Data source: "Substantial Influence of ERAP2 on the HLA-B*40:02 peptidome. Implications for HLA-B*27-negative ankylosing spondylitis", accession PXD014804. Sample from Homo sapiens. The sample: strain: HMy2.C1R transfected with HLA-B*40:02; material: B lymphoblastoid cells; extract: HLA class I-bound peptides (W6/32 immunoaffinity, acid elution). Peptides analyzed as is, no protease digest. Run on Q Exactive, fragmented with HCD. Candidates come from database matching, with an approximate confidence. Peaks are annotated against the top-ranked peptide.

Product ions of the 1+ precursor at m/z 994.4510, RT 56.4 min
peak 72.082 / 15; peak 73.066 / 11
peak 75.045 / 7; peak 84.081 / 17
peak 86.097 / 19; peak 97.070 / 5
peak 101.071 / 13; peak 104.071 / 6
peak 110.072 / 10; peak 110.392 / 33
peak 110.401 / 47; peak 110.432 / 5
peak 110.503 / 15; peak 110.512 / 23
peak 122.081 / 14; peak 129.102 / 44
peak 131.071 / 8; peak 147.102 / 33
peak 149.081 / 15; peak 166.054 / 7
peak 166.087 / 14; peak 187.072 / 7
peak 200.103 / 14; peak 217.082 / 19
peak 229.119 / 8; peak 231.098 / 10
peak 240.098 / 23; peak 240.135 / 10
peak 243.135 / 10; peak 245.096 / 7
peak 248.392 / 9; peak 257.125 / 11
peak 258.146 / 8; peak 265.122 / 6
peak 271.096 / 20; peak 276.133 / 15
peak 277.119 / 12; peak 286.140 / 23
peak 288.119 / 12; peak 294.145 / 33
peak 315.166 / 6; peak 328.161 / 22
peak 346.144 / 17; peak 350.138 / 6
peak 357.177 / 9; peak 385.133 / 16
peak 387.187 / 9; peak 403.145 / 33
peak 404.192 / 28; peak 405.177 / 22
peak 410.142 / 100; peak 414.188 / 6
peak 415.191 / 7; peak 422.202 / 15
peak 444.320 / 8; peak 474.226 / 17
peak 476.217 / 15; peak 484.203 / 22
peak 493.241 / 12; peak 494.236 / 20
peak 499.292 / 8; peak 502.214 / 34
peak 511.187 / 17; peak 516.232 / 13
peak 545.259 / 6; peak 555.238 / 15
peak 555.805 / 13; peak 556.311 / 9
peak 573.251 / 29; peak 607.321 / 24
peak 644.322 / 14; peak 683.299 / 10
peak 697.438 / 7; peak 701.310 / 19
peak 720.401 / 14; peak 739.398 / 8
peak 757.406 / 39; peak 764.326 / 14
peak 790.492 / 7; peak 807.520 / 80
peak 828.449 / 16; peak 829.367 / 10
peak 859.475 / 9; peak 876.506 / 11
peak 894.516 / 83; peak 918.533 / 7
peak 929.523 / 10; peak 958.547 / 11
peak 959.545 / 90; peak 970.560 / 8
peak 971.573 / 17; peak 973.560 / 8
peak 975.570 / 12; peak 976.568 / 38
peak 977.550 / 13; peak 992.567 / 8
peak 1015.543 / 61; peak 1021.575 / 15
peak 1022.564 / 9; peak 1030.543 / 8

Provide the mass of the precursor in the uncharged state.
With 1.00728 as the proton mass, (m/z − 1.00728) × 1 = 993.444 Da.

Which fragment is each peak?
166.087 [y1 +F], 294.145 [y2 +Q], 422.202 [y3 +Q], 493.241 [y4 +A], 217.082 [b2 +SE], 288.119 [b3 +A], 403.145 [b4 +D], 502.214 [b5 +V], 573.251 [b6 +A], 701.310 [b7 +Q], 829.367 [b8 +Q], 276.133 [y2-H2O], 404.192 [y3-H2O], 476.217 [y4-NH3], 385.133 [b4-H2O], 484.203 [b5-H2O], 555.238 [b6-H2O], 683.299 [b7-H2O], 545.259 [a6], 72.082 [immonium V], 101.071 [immonium Q]

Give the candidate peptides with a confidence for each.
SEADVAQQF (confidence 99%)
Looks chimeric with: GEHGLIIRV, charge 1, m/z 993.59; its peaks: 187.072 [b2], 494.236 [b5], 607.321 [b6], 720.401 [b7], 807.520 [y7], 876.506 [b8]